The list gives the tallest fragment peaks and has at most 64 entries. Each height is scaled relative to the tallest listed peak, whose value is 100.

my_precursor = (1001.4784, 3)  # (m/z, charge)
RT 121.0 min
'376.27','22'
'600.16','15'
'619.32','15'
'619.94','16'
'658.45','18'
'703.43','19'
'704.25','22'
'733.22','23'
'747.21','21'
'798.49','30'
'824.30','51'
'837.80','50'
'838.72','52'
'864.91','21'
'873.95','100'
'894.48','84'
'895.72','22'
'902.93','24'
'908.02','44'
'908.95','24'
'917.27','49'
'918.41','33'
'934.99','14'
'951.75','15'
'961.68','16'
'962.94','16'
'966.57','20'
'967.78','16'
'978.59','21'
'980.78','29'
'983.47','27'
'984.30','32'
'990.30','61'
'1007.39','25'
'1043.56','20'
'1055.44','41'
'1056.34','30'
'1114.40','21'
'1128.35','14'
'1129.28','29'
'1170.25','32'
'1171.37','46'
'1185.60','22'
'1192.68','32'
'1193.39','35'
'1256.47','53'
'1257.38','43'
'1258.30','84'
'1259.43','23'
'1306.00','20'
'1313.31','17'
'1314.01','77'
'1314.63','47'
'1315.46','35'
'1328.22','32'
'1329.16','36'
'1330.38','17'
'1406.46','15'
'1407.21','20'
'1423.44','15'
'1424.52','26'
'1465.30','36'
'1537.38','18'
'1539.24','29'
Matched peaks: [(376.27, "y(1)"), (619.32, "y(3)"), (703.43, "b(10)^2+"), (733.22, "y(10)^2+"), (747.21, "y(4)"), (798.49, "y(11)^2+"), (837.80, "b(12)^2+"), (894.48, "y(5)"), (917.27, "b(6)"), (918.41, "b(6) isotope"), (1007.39, "y(6)"), (1043.56, "y(15)^2+"), (1055.44, "b(16)^2+"), (1128.35, "b(17)^2+"), (1170.25, "y(7)"), (1192.68, "b(18)^2+"), (1256.47, "b(19)^2+"), (1258.30, "y(19)^2+"), (1314.01, "b(20)^2+"), (1328.22, "y(9)"), (1406.46, "b(10)"), (1465.30, "y(10)"), (1537.38, "b(11)")]
ID: [TMT6plex]-EEGLMQSC[Carbamidomethyl]NQMHASYLFQQDK[TMT6plex] (prob. 99%)
Modifications: a TMT 6/10/11-plex tag on the N-terminus, carbamidomethylation on C8 and a TMT 6/10/11-plex tag on K21 | Chemical formula: C122[13C]8H202N32[15N]2O41S3 | Bond coverage: 12 of 20 | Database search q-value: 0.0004 | Protein match: Glutamate decarboxylase 2 (Gad2, P48320) | Protein's organism: Mus musculus | Neutral mass: 3001.413 Da

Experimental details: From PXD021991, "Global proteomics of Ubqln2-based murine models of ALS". Species listed for the study: Homo sapiens and Mus musculus. Sample conditions: material: hippocampus; tmt channels: Ubqln2 knockout and wild type littermates mixed; method: TMT10-plex SPS-MS3, Orbitrap Fusion; fraction: 5. Cleavage enzyme: trypsin. The fragments were produced by CID. Fragment tolerance: 0.5 m/z.